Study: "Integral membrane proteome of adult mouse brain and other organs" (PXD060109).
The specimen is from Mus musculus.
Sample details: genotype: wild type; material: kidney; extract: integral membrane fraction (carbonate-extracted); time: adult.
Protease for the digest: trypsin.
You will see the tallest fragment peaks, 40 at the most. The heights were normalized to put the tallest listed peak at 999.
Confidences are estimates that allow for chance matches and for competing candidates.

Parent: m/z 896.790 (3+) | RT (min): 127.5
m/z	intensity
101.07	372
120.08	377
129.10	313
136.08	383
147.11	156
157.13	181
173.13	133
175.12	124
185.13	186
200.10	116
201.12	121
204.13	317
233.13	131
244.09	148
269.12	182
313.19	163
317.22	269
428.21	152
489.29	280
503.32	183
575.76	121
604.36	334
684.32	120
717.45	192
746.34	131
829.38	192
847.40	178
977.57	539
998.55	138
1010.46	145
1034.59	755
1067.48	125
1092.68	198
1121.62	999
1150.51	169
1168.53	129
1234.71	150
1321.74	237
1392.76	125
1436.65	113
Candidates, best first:
1) LAQDGGGFTYGTQASLSGPYLTSVLGK [0.99]
Chemical formula: C120H186N30O40
Share of listed intensity explained: 88%
Backbone bonds with an ion: 19 of 26
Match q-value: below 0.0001
Species: Mus musculus
Neutral mass: 2687.348 Da
Labelled peaks: 101.07 is imm Q, 120.08 is imm F, 129.10 is y1-H2O, 136.08 is imm Y, 147.11 is y1, 157.13 is a2, 173.13 is int(SL-CO), 185.13 is b2, 200.10 is int(AQ), 201.12 is int(SL), 204.13 is y2, 244.09 is int(QD), 313.19 is b3, 317.22 is y3, 428.21 is b4, 489.29 is y9++, 503.32 is y5, 604.36 is y6, 717.45 is y7, 746.34 is b8, 829.38 is b9-H2O, 847.40 is b9, 977.57 is y9, 1010.46 is b10, 1034.59 is y10, 1067.48 is b11, 1121.62 is y11, 1150.51 is b12-H2O, 1168.53 is b12, 1234.71 is y12, 1321.74 is y13, 1436.65 is b15-H2O